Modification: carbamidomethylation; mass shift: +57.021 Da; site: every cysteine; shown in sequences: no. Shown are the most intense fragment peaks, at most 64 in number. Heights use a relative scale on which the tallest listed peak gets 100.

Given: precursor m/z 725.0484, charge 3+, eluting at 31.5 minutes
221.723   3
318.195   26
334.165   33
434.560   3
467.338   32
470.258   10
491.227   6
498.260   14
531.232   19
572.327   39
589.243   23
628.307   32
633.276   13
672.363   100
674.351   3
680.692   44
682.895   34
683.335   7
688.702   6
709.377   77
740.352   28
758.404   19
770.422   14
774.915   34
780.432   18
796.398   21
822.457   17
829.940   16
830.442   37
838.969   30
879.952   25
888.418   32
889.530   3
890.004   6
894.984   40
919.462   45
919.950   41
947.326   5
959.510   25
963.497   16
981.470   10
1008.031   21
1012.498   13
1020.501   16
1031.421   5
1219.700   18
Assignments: 709.377: y7+, 822.457: y8+ +I, 1219.700: y12+, 894.984: y17++, 959.510: y18++ +E, 1008.031: y19++ +P, 672.363: y19+++, 498.260: b5+, 829.940: y16-NH3++, 470.258: a5+
Possible sequences:
1. ASPELQQEAQGLVIHPSAAAR (90%)
Theoretical neutral mass: 2172.1287 Da
Precursor error: -2.5 ppm
Share of listed intensity explained: 31%
Cleavages seen: 7 of 20
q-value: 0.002
Protein match: Core domain-containing protein (CHLRE_07g349600v5, A0A2K3DL73)
Residues: 68-88
Peptide ends: one end was not made by the enzyme

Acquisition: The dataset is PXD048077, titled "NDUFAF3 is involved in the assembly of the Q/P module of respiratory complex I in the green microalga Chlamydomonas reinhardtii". Origin (species): Chlamydomonas reinhardtii. Recorded for this sample: material: purified mitochondria; extract: immunoprecipitation eluate. Peptides were produced with trypsin as the protease. Data were collected on Q Exactive.